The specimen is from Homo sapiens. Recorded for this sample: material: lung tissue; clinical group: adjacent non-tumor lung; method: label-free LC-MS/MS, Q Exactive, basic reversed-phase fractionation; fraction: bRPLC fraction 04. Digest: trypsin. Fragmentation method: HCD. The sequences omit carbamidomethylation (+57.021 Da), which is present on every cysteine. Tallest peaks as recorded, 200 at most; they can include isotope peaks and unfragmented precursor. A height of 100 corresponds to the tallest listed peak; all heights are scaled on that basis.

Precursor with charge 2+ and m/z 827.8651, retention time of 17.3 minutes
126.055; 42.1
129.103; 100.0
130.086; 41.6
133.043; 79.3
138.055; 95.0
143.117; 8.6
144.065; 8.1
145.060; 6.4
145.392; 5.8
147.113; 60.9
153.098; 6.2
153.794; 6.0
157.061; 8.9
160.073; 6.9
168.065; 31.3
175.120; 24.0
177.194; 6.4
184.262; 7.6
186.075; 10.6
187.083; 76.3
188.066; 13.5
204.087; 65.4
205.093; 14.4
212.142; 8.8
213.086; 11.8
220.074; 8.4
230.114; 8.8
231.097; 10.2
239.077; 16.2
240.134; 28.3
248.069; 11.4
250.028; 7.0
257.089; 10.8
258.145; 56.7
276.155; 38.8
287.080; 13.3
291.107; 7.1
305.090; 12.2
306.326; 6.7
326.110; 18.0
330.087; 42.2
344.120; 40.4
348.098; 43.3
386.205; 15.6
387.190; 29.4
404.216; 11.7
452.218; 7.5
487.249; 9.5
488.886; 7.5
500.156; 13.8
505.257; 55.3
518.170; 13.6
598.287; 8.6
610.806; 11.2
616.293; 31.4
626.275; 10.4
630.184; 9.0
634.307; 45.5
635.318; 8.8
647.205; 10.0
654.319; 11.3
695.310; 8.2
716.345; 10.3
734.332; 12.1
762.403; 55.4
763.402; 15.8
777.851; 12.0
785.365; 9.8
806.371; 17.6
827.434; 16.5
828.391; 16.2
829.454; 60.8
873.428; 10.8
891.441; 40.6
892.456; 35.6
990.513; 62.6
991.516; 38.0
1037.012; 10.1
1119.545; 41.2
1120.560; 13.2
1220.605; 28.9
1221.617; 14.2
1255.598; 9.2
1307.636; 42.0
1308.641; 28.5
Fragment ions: 147.113 -> y1 +K, 276.155 -> y2 +E, 404.216 -> y3 +Q, 505.257 -> y4 +T, 634.307 -> y5 +E, 762.403 -> y6 +K, 891.441 -> y7 +E, 990.513 -> y8 +V, 1119.545 -> y9 +E, 1220.605 -> y10 +T, 610.806 -> y10++, 1307.636 -> y11 +S, 654.319 -> y11++, 734.332 -> y12++ +C, 777.851 -> y13++ +S, 188.066 -> b2 +[Carbamyl]-GS, 348.098 -> b3 +C, 129.103 -> y1-H2O, 130.086 -> y1-NH3, 258.145 -> y2-H2O, 386.205 -> y3-H2O, 387.190 -> y3-NH3, 487.249 -> y4-H2O, 616.293 -> y5-H2O, 873.428 -> y7-H2O, 330.087 -> b3-H2O, 518.170 -> b5-H2O, 647.205 -> b6-H2O, 160.073 -> a2, 213.086 -> int(TE-H2O), 220.074 -> int(SC-CO), 230.114 -> int(TQ), 231.097 -> int(TE), 248.069 -> int(SC), 133.043 -> imm(C(cam)), 763.402 -> y6 M+1, 991.516 -> y8 M+1, 1221.617 -> y10 M+1, 1308.641 -> y11 M+1
Possible peptides:
  [Carbamyl]-GSCSTEVEKETQEK (confident)
Formula: C64H107N19O30S; Monoisotopic mass: 1653.7152 Da; Error: +0.3 ppm; Organism: Homo sapiens; Order not shown by the fragments: none